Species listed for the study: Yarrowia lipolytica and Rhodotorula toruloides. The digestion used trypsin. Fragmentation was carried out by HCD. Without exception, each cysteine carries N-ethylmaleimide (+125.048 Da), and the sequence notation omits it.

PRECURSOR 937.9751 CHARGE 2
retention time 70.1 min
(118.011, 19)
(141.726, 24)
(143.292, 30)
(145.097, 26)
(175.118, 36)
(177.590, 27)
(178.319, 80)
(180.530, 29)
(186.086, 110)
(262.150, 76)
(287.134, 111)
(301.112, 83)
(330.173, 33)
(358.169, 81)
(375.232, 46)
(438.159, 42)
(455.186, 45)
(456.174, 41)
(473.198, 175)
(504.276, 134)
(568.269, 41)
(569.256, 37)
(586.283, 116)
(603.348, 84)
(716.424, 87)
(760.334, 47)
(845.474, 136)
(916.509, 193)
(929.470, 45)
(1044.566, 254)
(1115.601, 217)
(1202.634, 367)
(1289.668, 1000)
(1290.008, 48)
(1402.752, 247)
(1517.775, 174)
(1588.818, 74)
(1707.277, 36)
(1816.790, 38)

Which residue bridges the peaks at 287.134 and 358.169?
The gap comes to 71.035. The residue that fits is alanine (A), residue mass 71.037.

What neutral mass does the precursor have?
Computed: 1873.936 Da. Method: (m/z − 1.00728) × 2.

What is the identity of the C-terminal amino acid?
Arginine, i.e. R.

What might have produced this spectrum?
1. TANADISSAQAELVELSR	firm

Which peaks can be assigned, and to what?
* 175.118 = y1
* 262.150 = y2
* 375.232 = y3
* 504.276 = y4
* 603.348 = y5
* 716.424 = y6
* 845.474 = y7
* 916.509 = y8
* 1044.566 = y9
* 1115.601 = y10
* 1202.634 = y11
* 1289.668 = y12
* 1402.752 = y13
* 1517.775 = y14
* 1588.818 = y15
* 287.134 = b3
* 358.169 = b4
* 473.198 = b5
* 586.283 = b6
* 455.186 = b5-H2O
* 456.174 = b5-NH3
* 568.269 = b6-H2O
* 569.256 = b6-NH3
* 145.097 = a2
* 929.470 = prec-NH3^2
* 186.086 = AN internal
* 301.112 = NAD internal

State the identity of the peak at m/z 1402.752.
m/z 1402.752 is assigned as y13, that is, the last 13 residues (ISSAQAELVELSR), charge 1+.

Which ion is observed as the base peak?
The m/z 1289.668 peak is y12, meaning the last 12 residues (SSAQAELVELSR), charge 1+.